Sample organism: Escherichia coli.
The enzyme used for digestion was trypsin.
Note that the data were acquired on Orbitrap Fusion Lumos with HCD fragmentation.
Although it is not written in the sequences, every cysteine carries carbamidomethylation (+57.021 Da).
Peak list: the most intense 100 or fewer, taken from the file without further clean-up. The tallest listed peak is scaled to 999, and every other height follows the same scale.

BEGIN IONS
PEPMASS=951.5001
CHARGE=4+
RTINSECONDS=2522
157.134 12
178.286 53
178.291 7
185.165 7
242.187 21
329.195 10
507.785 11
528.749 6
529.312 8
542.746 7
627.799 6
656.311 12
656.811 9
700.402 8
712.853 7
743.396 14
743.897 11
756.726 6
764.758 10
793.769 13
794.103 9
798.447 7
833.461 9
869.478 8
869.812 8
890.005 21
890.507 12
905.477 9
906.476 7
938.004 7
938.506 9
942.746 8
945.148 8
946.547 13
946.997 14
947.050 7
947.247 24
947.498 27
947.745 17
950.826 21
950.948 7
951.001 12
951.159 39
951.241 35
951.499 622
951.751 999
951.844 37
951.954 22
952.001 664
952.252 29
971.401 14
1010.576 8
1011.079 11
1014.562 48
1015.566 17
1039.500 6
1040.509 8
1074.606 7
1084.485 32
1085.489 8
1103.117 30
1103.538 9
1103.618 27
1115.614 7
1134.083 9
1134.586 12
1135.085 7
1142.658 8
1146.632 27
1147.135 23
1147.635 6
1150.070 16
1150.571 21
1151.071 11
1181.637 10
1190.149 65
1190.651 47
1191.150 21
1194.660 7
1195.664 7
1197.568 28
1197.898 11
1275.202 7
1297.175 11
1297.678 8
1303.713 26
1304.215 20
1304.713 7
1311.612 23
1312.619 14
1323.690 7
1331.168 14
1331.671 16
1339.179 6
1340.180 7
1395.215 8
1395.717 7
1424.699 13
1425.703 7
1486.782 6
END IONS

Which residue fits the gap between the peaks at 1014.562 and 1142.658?
With a residue mass of 128.095, lysine (K) matches the gap of 128.096.

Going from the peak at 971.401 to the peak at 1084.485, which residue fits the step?
The spacing comes out at 113.084. That corresponds to leucine or isoleucine (L/I), residue mass 113.084.

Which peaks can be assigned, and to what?
329.195 is y3, 529.312 is y5, 1014.562 is y10, 507.785 is y10^2, 1142.658 is y11, 833.461 is y16^2, 890.005 is y17^2, 946.547 is y18^2, 1010.576 is y19^2, 1074.606 is y20^2, 1103.117 is y21^2, 1146.632 is y22^2, 764.758 is y22^3, 1190.149 is y23^2, 793.769 is y23^3, 1275.202 is y25^2, 1303.713 is y26^2, 869.478 is y26^3, 971.401 is b10, 1084.485 is b11, 542.746 is b11^2, 1197.568 is b12, 627.799 is b13^2, 1311.612 is b14, 656.311 is b14^2, 1424.699 is b15, 712.853 is b15^2, 1331.168 is b27^2, 1395.215 is b28^2, 798.447 is y8-H2O, 1181.637 is y23-NH3^2, 946.997 is p-H2O^4, 947.247 is p-NH3^4, 951.499 is p^4, 242.187 is internal LK, 656.811 is b14^2 iso1, 794.103 is y23^3 iso1, 869.812 is y26^3 iso1, 890.507 is y17^2 iso1, 947.050 is y18^2 iso1, 947.498 is p-NH3^4 iso1, 947.745 is p-NH3^4 iso2, 951.751 is p^4 iso1, 952.001 is p^4 iso2, 952.252 is p^4 iso3, 1011.079 is y19^2 iso1, 1015.566 is y10 iso1, 1085.489 is b11 iso1, 1103.618 is y21^2 iso1, 1147.135 is y22^2 iso1, 1147.635 is y22^2 iso2, 1190.651 is y23^2 iso1, 1191.150 is y23^2 iso2, 1304.215 is y26^2 iso1, 1304.713 is y26^2 iso2, 1312.619 is b14 iso1, 1331.671 is b27^2 iso1, 1395.717 is b28^2 iso1, 1425.703 is b15 iso1

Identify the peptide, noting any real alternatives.
DGFQSNHAGGILGGISSGQQIIAHMALKPTSSITVPGR
Confidence: high

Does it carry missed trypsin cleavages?
Count: 0.

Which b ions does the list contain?
b10, b11, b12, b13, b14, b15, b27 and b28.

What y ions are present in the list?
y3, y5, y10, y11, y16, y17, y18, y19, y20, y21, y22, y23, y25 and y26.